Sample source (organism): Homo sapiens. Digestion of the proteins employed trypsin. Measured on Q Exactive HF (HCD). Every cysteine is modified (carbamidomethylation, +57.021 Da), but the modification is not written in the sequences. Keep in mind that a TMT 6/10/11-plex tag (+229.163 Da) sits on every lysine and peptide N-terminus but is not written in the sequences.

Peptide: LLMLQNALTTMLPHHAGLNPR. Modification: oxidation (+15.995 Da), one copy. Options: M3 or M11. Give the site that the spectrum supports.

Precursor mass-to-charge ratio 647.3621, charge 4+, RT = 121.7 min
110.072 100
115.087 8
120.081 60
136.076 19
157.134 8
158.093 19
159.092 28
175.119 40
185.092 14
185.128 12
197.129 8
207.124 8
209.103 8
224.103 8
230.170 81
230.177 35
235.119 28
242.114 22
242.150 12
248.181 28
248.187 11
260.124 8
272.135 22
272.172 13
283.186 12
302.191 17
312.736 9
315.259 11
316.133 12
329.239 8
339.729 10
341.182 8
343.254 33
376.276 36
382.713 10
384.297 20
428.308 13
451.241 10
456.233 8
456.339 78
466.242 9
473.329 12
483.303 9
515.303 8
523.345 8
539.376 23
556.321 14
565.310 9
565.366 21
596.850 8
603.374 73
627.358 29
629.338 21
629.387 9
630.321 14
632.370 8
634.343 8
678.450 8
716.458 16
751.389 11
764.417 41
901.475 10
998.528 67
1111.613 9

Result: site M3, LLM(+15.99)LQNALTTMLPHHAGLNPR. Agreement with b3 at 603.374 and b4 at 716.458 is found for M3 but not for M11.

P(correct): 0.99
Peak assignments: {"y1": 175.119, "y2": 272.172, "y5": 556.321, "y6": 627.358, "y7": 764.417, "y7²⁺": 382.713, "y8": 901.475, "y8²⁺": 451.241, "y9": 998.528, "y10": 1111.613, "b1": 343.254, "b2": 456.339, "b3": 603.374, "b4": 716.458, "y1-NH3": 158.093, "b3-CH4SO": 539.376, "a1": 315.259, "internal AL-CO": 157.134, "internal AL": 185.128, "internal PH-CO": 207.124, "internal HA": 209.103, "internal PH": 235.119, "internal LQ": 242.150, "immonium H": 110.072, "tag ion": 230.170}